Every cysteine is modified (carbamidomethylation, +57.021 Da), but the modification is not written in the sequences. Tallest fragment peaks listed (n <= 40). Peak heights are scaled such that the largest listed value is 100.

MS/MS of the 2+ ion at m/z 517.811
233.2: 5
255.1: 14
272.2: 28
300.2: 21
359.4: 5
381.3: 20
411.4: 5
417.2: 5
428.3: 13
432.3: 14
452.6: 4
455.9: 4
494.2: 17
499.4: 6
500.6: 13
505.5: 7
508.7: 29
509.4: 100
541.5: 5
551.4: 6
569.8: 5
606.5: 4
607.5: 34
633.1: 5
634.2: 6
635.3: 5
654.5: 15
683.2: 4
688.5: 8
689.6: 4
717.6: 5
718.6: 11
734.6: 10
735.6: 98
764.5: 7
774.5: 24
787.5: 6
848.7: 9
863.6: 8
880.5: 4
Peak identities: a2 = 272.2 | b2 = 300.2 | y3 = 381.3 | b3-NH3 = 411.4 | b3 = 428.3 | precursor-H2O^2+ = 508.7 | b4 = 541.5 | y5 = 607.5 | b5 = 654.5 | y6-H2O = 717.6 | b6-NH3 = 734.6 | y6 = 735.6 | y7 = 848.7 | b7-NH3 = 863.6 | b7 = 880.5
Suggested sequence: WLQILPEK[Label:13C(6)15N(2)]
Match confidence: 99%
Calculated mass: 1033.6052 Da
Explained intensity: 51%
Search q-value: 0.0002
Source protein: DUF402 domain-containing protein (NWMN_0640, A0A0H3K7F9)
Residues: 63-70
Taxon: Staphylococcus aureus

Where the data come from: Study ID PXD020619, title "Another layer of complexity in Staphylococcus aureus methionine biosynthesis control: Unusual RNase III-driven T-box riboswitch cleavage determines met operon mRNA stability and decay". Biological source: Staphylococcus aureus subsp. aureus str. Newman. The protein sample was treated with trypsin for digestion. Dissociation method: CID. Expect fragment mass errors of up to 0.5 m/z.